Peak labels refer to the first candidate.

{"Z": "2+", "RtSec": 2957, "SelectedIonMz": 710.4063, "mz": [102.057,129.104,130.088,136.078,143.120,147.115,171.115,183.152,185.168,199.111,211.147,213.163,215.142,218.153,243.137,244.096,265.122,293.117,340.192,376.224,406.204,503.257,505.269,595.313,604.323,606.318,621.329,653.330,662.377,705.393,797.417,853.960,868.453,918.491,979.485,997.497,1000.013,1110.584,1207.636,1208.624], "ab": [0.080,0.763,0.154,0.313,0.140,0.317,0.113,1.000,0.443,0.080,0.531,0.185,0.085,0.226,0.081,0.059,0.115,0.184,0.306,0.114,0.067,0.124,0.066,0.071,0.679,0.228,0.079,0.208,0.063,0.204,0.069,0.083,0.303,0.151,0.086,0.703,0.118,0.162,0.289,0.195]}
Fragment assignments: 147.115 [y1]; 376.224 [y3]; 505.269 [y4]; 606.318 [y5]; 705.393 [y6]; 868.453 [y7]; 997.497 [y8]; 1110.584 [y9]; 1207.636 [y10]; 604.323 [y10^2]; 213.163 [b2]; 129.104 [y1-H2O]; 130.088 [y1-NH3]; 979.485 [y8-H2O]; 595.313 [y10-H2O^2]; 185.168 [a2]; 183.152 [int(PI-CO)]; 211.147 [int(PI)]; 215.142 [int(IE-CO)]; 243.137 [int(IE)]; 265.122 [int(EY-CO)]; 293.117 [int(EY)]; 340.192 [int(PIE)]; 406.204 [int(IEY)]; 503.257 [int(PIEY)]; 102.057 [immonium E]; 136.078 [immonium Y]
Best candidate: LVPIEYVTETQK (90%)
Chemical formula: C65H106N14O21
Mass error: +22.8 ppm
Intensity explained: 83%
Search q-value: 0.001
Order not fixed by the main ion series: L1-V2, T10-Q11

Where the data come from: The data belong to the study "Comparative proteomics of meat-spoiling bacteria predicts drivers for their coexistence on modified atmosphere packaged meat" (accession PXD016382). Conditions of this sample: material: bacterial cells; medium: meat simulation medium; time: exponential growth phase. Proteins were proteolysed with trypsin. Note that the data were acquired on Q Exactive HF-X with HCD fragmentation.